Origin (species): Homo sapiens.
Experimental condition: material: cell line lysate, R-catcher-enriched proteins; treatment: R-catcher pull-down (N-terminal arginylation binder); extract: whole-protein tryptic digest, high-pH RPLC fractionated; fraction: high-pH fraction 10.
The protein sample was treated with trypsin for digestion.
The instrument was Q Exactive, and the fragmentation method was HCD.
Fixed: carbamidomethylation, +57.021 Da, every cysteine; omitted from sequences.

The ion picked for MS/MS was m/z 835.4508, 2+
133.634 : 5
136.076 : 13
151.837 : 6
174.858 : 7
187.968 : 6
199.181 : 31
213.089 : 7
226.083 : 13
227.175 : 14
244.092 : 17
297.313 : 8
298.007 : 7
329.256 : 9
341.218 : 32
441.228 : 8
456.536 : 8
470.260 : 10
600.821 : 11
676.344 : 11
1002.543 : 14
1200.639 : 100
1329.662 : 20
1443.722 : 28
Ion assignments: 676.344 -> y6, 1002.543 -> y10, 1200.639 -> y12 +PT, 600.821 -> y12^2+, 1443.722 -> y14 +NE, 227.175 -> b2 +II, 341.218 -> b3 +N, 470.260 -> b4 +E, 199.181 -> a2, 226.083 -> int NE-18, 244.092 -> int NE, 136.076 -> immonium Y
Proposed peptides:
1) IINEPTAAAIAYGLD[Dehydrated]R (very low, 35%)